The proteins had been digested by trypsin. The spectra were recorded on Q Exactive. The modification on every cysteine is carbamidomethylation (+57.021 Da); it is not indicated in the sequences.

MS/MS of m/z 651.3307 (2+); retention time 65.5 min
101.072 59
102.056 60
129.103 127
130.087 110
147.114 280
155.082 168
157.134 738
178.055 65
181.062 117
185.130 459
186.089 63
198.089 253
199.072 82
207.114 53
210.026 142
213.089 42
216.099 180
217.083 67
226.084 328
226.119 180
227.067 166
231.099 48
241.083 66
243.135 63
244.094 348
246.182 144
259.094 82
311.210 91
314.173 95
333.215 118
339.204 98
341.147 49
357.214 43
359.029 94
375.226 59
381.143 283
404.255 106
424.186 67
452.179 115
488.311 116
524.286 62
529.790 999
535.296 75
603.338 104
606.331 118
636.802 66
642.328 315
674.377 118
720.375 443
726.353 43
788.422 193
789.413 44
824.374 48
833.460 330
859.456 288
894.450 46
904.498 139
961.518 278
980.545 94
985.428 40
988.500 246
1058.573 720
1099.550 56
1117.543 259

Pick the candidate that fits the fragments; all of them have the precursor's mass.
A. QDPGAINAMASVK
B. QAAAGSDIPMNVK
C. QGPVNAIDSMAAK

The peptide is QDPGAINAMASVK (A). The b and y ions that match come to 14 for A, 2 for B and 2 for C.

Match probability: 0.99
Peak identities: 101.072 [a1+] | 129.103 [y1-H2O+] | 130.087 [y1-NH3+] | 147.114 [y1+] | 155.082 [int. PG] | 157.134 [int. AI-CO] | 185.130 [int. AI] | 186.089 [int. NA] | 213.089 [int. DP] | 216.099 [a2+] | 226.084 [b2-H2O+] | 226.119 [int. PGA] | 227.067 [b2-NH3+] | 244.094 [b2+] | 246.182 [y2+] | 333.215 [y3+] | 339.204 [int. PGAI] | 341.147 [b3+] | 381.143 [b4-NH3+] | 404.255 [y4+] | 452.179 [b5-NH3+] | 524.286 [int. PGAINA] | 529.790 [y11++] | 535.296 [y5+] | 606.331 [y6+] | 642.328 [prec-H2O++] | 720.375 [y7+] | 833.460 [y8+] | 904.498 [y9+] | 961.518 [y10+] | 1058.573 [y11+]